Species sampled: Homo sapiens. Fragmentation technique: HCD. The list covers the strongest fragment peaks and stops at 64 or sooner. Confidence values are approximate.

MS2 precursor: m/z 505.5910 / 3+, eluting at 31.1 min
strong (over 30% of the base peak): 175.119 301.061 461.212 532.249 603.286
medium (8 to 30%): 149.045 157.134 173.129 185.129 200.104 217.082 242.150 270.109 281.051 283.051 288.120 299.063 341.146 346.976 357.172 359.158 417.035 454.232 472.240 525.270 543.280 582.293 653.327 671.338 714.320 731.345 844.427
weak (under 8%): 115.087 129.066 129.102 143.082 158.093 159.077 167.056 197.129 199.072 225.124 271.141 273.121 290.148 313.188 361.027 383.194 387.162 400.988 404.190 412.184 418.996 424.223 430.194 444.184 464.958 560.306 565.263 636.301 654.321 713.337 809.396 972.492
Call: LASEAAQLQAAGNDR (99%)
Precursor error: +1.8 ppm; Backbone bonds with an ion: 11 of 14; Protein: Pro-interleukin-16 (IL16, Q14005); Residues: 79-93; Neutral mass: 1513.751 Da; Order taken from the database: L1-A2, S3-A5
Annotated peaks: 115.087 (AA-CO internal) | 129.066 (AG internal) | 143.082 (AA internal) | 157.134 (a2) | 158.093 (y1-NH3) | 159.077 (AS internal) | 175.119 (y1) | 185.129 (b2) | 199.072 (SE-H2O internal) | 200.104 (AQ internal) | 217.082 (SE internal) | 242.150 (QL internal) | 270.109 (ASE-H2O internal) | 271.141 (AAQ internal) | 273.121 (y2-NH3) | 288.120 (ASE internal) | 290.148 (y2) | 313.188 (AQL internal) | 357.172 (y7-H2O²⁺) | 359.158 (ASEA internal) | 383.194 (b4-H2O) | 387.162 (y3-NH3) | 404.190 (y3) | 444.184 (y4-NH3) | 454.232 (b5-H2O) | 461.212 (y4) | 472.240 (b5) | 525.270 (b6-H2O) | 532.249 (y5) | 543.280 (b6) | 603.286 (y6) | 653.327 (b7-H2O) | 671.338 (b7) | 713.337 (y7-H2O) | 714.320 (y7-NH3) | 731.345 (y7) | 844.427 (y8) | 972.492 (y9)